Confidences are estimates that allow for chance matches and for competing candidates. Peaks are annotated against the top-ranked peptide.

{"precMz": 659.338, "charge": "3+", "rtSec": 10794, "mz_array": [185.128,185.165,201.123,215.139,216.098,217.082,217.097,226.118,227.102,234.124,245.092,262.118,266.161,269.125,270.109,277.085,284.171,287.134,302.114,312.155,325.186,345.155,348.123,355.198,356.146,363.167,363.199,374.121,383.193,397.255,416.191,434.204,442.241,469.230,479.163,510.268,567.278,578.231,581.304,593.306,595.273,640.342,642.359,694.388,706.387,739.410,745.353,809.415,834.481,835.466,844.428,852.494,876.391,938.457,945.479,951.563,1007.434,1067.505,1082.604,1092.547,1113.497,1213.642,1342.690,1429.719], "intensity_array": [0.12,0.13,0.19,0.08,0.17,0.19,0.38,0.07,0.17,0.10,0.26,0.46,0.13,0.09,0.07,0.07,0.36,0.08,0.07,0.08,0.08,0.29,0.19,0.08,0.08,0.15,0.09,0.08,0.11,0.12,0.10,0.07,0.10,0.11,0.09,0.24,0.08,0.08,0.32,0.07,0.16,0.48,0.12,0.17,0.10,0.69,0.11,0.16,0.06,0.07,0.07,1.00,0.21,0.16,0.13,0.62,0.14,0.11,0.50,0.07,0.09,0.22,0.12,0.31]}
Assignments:
y2 +HK 284.171
y3 +L 397.255
y5 +NE 640.342
y6 +V 739.410
y7 +L 852.494
y8 +V 951.563
y9 +M 1082.604
y10 +M 1213.642
y11 +E 1342.690
y12 +S 1429.719
b2 +FN 262.118
b3 +T 363.167
b4 +A 434.204
y2-H2O 266.161
y7-H2O 834.481
y7-NH3 835.466
b2-NH3 245.092
b3-H2O 345.155
b4-H2O 416.191
b7-H2O 745.353
b8-H2O 876.391
b9-H2O 1007.434
a2 234.124
int. AI 185.128
int. IS 201.123
int. NT 216.098
int. SE 217.082
int. NTA-H2O 269.125
int. NTA 287.134
int. SEM 348.123
int. SEMM 479.163
ID: FNTAISEMMVLVNELHK, probability 99%
PTMs: none; Elemental formula: C87H142N22O26S2; Theoretical neutral mass: 1974.9907 Da; Intensity explained: 66%; Taxon: Chlorobaculum tepidum; Order taken from the database: F1-N2, N13-E14, H16-K17

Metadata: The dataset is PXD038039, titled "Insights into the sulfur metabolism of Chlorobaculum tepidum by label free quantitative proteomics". Sampled organism(s): Chlorobaculum tepidum TLS. The sample: material: whole cell lysate; time: 40 hours post incubation. Protein cleavage by trypsin. Ions fragmented via HCD.